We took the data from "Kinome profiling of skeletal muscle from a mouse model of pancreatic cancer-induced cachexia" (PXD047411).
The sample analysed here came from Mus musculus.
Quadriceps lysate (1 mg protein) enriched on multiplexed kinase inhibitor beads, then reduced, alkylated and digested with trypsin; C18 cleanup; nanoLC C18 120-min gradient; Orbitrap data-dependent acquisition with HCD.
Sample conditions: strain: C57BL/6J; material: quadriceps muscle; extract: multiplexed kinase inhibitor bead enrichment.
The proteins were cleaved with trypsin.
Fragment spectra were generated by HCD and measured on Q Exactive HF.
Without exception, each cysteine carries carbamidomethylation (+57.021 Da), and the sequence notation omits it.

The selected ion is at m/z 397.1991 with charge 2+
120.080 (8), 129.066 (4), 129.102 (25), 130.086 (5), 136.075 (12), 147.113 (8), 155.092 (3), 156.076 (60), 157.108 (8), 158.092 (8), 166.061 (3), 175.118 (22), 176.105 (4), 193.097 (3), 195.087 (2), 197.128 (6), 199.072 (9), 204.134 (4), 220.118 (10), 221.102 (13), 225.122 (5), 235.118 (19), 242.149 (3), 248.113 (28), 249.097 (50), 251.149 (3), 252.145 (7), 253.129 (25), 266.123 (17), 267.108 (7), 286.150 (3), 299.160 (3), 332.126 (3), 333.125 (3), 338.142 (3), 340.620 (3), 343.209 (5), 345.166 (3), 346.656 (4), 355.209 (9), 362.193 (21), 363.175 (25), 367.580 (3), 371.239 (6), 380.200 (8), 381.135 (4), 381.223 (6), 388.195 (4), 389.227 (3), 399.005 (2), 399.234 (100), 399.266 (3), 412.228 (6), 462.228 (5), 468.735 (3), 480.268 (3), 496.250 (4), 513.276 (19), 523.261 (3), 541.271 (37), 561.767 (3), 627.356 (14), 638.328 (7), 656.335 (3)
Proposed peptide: RPASEPH
Estimated confidence: fair
Precursor neutral mass: 792.384 Da
Fragment matches:
- 156.076: y1
- 541.271: b5
- 253.129: y2
- 513.276: a5
- 235.118: y2-H2O
- 638.328: b6
- 412.228: b4
- 388.195: p-H2O++
- 523.261: b5-H2O